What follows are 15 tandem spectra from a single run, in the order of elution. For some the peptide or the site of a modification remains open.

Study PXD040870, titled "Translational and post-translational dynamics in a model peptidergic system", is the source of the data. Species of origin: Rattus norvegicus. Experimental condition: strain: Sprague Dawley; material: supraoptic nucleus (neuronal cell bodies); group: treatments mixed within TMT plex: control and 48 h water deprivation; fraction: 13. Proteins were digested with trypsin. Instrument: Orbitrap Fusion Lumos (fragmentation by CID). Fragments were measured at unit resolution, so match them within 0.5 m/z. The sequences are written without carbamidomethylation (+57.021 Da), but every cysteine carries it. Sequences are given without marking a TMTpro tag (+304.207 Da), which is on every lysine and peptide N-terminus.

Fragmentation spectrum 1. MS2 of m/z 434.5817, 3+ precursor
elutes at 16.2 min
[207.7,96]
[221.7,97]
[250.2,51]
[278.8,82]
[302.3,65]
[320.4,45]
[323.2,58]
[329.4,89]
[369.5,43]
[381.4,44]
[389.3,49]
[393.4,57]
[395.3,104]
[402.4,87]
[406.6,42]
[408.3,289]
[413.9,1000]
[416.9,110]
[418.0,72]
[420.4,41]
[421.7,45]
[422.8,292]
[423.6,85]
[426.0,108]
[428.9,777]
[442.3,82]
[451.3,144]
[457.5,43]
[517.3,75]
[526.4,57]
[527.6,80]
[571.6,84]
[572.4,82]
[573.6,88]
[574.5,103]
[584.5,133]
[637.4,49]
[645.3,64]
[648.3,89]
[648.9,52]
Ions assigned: -
Assignment: unassigned

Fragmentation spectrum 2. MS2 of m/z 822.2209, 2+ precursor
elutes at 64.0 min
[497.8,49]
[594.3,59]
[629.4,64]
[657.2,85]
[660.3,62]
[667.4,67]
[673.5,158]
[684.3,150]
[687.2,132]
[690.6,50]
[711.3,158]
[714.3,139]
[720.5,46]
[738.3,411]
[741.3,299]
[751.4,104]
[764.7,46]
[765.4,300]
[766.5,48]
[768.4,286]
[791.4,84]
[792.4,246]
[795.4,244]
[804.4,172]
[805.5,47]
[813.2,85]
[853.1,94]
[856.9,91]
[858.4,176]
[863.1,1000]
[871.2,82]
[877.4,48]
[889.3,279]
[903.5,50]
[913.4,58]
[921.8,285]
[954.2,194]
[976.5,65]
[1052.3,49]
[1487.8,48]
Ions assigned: -
Assignment: unassigned

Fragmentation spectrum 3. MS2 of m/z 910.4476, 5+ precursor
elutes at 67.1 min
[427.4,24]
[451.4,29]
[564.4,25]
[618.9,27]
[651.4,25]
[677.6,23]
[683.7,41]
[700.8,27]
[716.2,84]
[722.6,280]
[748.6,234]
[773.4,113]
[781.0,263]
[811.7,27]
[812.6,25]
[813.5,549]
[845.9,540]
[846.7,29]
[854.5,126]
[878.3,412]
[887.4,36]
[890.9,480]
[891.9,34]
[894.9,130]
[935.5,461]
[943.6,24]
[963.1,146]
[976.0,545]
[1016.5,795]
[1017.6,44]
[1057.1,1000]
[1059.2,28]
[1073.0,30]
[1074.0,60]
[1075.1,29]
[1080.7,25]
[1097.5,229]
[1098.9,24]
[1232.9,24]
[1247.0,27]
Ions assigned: -
Assignment: no reliable match

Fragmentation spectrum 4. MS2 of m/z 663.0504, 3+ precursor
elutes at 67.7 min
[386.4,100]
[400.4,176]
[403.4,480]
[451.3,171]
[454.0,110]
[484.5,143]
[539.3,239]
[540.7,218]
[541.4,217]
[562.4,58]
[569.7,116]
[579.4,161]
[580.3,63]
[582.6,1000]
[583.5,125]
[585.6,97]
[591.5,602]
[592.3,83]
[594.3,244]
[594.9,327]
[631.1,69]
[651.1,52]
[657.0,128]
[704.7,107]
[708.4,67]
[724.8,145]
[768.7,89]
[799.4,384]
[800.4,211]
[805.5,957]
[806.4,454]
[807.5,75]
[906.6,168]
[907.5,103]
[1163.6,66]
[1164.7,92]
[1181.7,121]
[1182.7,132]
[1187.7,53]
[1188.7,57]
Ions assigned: -
Assignment: unknown

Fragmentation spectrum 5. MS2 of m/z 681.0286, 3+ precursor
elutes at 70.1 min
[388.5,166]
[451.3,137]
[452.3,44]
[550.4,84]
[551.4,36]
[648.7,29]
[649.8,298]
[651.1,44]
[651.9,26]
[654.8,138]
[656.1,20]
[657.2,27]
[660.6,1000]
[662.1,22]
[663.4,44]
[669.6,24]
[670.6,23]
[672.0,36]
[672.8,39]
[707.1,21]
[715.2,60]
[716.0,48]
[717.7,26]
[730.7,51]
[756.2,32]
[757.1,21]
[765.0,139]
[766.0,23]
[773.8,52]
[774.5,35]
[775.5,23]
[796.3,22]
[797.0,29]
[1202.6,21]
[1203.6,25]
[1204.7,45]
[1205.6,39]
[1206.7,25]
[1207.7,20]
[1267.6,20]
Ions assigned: -
Assignment: unassigned

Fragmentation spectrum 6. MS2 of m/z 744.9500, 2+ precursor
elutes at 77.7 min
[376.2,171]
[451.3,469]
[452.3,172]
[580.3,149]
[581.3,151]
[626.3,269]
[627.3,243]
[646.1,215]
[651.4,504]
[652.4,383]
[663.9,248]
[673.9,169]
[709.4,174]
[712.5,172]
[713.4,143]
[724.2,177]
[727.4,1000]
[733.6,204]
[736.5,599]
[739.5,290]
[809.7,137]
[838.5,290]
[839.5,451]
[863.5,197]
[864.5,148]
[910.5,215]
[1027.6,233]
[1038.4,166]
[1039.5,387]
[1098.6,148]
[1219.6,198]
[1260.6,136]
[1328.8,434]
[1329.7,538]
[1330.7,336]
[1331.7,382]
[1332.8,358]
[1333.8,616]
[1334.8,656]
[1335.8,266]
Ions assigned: -
Assignment: no confident match

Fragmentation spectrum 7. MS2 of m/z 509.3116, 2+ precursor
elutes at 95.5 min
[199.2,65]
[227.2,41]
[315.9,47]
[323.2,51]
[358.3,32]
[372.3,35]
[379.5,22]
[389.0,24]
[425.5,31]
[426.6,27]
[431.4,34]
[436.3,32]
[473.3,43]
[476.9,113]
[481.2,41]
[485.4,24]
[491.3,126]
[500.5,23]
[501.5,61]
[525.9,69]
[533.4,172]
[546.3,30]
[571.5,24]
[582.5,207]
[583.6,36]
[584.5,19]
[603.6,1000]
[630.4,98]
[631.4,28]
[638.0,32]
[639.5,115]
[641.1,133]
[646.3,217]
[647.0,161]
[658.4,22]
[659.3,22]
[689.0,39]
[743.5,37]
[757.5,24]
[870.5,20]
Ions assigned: -
Assignment: no confident match

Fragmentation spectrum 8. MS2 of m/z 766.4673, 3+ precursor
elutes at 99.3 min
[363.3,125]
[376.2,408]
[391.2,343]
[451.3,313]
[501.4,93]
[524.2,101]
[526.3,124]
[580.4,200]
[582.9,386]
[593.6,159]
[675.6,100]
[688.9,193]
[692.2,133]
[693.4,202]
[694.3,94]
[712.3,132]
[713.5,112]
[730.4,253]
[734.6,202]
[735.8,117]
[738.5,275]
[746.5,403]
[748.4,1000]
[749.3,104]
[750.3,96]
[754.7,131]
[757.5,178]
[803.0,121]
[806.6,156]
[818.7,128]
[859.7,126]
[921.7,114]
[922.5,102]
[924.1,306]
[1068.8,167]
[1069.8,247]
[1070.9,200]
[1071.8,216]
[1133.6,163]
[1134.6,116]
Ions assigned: 451.3 = y1, 580.4 = y2, 693.4 = y3, 806.6 = y4, 921.7 = y5, 1133.6 = y7, 526.3 = b5(2+), 582.9 = b6(2+), 688.9 = b8(2+), 746.5 = b9(2+), 803.0 = b10(2+), 859.7 = b11(2+), 924.1 = b12(2+), 694.3 = y3 iso1, 1134.6 = y7 iso1
Assignment: KGGLSLPDDILEK [probable, 95%]
Modified residues: only the fixed ones; Theoretical neutral mass: 2296.3824 Da; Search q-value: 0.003; Protein's organism: Rattus norvegicus

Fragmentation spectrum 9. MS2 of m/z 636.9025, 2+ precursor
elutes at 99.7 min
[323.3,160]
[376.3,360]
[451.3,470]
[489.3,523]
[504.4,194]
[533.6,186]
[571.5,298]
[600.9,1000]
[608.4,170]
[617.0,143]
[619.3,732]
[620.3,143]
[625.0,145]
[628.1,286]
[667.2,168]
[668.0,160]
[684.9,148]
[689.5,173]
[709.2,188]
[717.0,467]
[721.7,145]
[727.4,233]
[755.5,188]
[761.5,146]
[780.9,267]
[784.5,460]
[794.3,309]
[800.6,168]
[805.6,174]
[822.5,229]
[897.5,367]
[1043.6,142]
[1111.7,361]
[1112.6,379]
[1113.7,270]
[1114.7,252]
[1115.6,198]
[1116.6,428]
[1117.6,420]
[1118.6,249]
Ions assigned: -
Assignment: not identified

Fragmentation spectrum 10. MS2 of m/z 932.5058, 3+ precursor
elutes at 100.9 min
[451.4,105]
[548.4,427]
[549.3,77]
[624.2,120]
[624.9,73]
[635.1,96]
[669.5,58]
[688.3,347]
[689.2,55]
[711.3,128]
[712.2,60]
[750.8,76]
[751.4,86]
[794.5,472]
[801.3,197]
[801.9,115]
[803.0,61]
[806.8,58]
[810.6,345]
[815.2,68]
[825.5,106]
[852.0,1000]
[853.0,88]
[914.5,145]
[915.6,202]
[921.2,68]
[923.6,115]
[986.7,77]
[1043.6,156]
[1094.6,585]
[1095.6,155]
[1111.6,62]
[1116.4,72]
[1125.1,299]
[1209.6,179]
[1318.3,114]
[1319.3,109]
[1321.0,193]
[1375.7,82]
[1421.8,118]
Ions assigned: -
Assignment: not identified

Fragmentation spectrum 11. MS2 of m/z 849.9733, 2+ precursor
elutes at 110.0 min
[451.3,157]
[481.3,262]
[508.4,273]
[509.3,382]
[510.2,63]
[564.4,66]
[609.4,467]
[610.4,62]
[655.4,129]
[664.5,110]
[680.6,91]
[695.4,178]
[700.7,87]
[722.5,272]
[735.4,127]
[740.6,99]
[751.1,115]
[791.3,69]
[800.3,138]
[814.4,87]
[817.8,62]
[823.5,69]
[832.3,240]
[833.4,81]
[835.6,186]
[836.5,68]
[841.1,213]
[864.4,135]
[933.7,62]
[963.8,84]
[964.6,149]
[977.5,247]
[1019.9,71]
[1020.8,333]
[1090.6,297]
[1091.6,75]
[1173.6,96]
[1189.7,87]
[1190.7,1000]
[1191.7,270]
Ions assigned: 451.3 = y1, 508.4 = y2, 735.4 = y4, 864.4 = y5, 963.8 = y6, 1020.8 = y7, 835.6 = b5, 964.6 = b6, 1173.6 = b8-18, 841.1 = p-18(2+), 836.5 = b5 iso1
Assignment: EMNGVEINGK [favoured, 80%]

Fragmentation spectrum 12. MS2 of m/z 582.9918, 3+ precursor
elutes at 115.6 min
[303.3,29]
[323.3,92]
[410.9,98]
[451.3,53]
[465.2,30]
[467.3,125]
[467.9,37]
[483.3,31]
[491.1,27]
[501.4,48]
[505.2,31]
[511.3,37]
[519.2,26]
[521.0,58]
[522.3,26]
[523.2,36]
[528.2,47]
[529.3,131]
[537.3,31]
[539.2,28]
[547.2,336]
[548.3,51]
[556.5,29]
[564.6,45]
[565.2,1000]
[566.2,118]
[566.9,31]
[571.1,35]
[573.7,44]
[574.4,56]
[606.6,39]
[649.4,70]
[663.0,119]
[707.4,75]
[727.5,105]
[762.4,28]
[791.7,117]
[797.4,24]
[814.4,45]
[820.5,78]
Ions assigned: -
Assignment: unknown

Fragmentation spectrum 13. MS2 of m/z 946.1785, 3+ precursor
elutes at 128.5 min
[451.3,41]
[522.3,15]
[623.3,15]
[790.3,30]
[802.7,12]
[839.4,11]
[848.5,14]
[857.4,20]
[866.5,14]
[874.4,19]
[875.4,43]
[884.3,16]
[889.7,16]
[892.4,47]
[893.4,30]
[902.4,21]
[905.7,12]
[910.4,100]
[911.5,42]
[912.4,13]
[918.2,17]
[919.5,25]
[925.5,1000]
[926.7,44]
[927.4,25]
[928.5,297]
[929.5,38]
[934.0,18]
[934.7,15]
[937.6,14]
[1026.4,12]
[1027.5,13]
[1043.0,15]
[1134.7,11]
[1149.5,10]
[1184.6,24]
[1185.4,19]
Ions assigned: -
Assignment: unidentified

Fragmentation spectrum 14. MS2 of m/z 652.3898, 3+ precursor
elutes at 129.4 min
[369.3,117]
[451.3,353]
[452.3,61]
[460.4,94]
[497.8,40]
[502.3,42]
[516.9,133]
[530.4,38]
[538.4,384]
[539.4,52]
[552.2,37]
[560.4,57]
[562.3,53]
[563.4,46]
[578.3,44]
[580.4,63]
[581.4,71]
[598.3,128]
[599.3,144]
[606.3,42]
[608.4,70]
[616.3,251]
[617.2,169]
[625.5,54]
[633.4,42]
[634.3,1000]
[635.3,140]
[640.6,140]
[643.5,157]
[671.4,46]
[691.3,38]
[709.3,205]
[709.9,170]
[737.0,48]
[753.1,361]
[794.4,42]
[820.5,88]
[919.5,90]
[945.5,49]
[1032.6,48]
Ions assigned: 451.3 = y1, 538.4 = y2, 578.3 = b2, 691.3 = b3, 820.5 = b4, 919.5 = b5, 460.4 = b5(2+), 1032.6 = b6, 516.9 = b6(2+), 709.3 = b10(2+), 753.1 = b11(2+), 634.3 = y3-17, 608.4 = b8-18(2+), 452.3 = y1 iso1, 539.4 = y2 iso1, 635.3 = y3-17 iso1
Assignment: CIIEVLSNALSK [probable, 95%]
Modified residues: only the fixed ones; Theoretical neutral mass: 1954.1418 Da; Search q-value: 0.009; Protein's organism: Rattus norvegicus

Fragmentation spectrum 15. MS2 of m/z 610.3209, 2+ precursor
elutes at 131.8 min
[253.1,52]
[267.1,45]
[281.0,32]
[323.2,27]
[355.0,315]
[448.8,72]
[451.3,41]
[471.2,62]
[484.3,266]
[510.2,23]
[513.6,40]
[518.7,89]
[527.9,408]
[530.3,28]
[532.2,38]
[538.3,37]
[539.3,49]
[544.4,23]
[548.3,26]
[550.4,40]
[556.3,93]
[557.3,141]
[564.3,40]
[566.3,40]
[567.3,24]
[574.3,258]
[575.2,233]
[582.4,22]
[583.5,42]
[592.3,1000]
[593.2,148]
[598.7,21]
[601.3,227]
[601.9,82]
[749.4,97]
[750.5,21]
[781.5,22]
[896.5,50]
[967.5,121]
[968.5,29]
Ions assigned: -
Assignment: no peptide assigned